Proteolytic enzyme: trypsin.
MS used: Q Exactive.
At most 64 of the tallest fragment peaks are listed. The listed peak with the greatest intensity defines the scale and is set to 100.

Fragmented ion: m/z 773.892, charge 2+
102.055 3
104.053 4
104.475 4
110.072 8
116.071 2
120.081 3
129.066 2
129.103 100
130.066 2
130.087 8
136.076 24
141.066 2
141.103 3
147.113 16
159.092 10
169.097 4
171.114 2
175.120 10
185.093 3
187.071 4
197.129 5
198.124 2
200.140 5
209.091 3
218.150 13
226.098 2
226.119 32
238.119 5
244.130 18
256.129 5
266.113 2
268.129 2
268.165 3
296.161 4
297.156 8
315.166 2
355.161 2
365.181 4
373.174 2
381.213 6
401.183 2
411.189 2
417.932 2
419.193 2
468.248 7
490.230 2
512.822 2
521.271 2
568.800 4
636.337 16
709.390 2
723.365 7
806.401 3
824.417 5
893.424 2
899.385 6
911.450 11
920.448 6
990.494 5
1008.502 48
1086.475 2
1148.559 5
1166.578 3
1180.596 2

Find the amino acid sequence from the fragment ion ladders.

A neutral mass of 1545.769 Da follows from the precursor at m/z 773.892 with charge 2+.

y series read C-terminus first; origin at water plus a proton (19.018):
y1 147.113: +128.095 = K
y2 218.150: +71.037 = A
y3 381.213: +163.063 = Y
y4 468.248: +87.035 = S
From the final y ion to the whole peptide (MH+): 1078.53 = a stretch of undetermined residues

The b ions, taken from the N-terminus, build up from a proton (1.007):
b 296.161: +295.154 = a stretch of undetermined residues
b 411.189: +115.028 = D
b 636.337: +225.148 = a gap consistent with K + P
b 723.365: +87.028 = S
b 824.417: +101.052 = T
b 911.450: +87.033 = S
b 1008.502: +97.052 = P
b 1166.578: +158.076 = a gap consistent with A + S, or G + T
The last b ion falls 362.19 short of MH+ minus water, which corresponds to a stretch of undetermined residues

From b 1008.502, y 468.248 and the neutral mass: 71.03 = A

That gives <gap 295.154>D<gap 225.148>STSPASYAK; these steps do not settle the rest.

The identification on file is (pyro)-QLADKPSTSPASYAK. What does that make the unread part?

295.154 = (pyro)-QLA (calculated 295.153)
225.148 = KP (calculated 225.148)
The whole peptide comes to 1545.767 Da, against 1545.769 measured.

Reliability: 99%
Peak identities:
129.103,y1-H2O+
1008.502,b10+
136.076,immonium Y
244.130,internal DK
147.113,y1+
636.337,b6+
218.150,y2+
911.450,b9+
130.087,y1-NH3+
468.248,y4+
723.365,b7+
381.213,y3+
1148.559,b12-H2O+
990.494,b10-H2O+
824.417,b8+
256.129,internal SPA
197.129,a2+
238.119,internal SPA-H2O
200.140,y2-H2O+
296.161,b3+
169.097,internal PA
568.800,y11++
187.071,internal AD
185.093,internal PS
268.165,a3+
1166.578,b12+
806.401,b8-H2O+
141.103,internal PA-CO
419.193,internal PASY
315.166,internal ADK
411.189,b4+
521.271,b5-H2O+
373.174,internal PSTS
490.230,internal PASYA